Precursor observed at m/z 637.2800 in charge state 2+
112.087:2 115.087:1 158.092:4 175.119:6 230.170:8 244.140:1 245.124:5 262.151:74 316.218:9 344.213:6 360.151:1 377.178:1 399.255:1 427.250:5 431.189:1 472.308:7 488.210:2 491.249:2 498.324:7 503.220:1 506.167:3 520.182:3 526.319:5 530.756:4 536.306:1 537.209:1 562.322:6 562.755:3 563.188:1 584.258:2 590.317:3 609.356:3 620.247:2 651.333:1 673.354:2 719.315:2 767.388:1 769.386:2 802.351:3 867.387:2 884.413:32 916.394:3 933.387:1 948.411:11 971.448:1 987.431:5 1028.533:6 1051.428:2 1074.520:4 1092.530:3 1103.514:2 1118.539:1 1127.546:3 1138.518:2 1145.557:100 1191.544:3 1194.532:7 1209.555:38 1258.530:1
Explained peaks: Imm-R-NH3 = 112.087, y1-NH3+ = 158.092, y1+ = 175.119, tag ion = 230.170, y2-H2O+ = 244.140, y2-NH3+ = 245.124, y2+ = 262.151, a1+ = 316.218, b1+ = 344.213, y3-NH3+ = 360.151, y3+ = 377.178, b2-CH4SO+ = 427.250, b2+ = 491.249, y4-NH3+ = 520.182, b3-CH4SO+ = 526.319, y4+ = 537.209, a3+ = 562.322, b3+ = 590.317, y5-CH4SO+ = 620.247, b4-CH4SO+ = 673.354, y6-CH4SO+ = 719.315, b6-CH4SO+ = 948.411
Best match: (tmt)-NM(ox)VM(ox)C(cam)DSR
Est. probability: 99%
Molecular formula: C45[13C]4H85N14[15N]O18S3
Precursor error: -0.7 ppm
Bond coverage: 7 of 7
Observed mass: 1272.545 Da
Order taken from the database: none

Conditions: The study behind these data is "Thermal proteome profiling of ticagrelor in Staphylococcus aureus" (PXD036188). This one is from Staphylococcus aureus. Experimental condition: tmt mix: ticagrelor doses and temperatures (2D thermal proteome profiling). The protein sample was treated with trypsin for digestion. The instrument used was Q Exactive.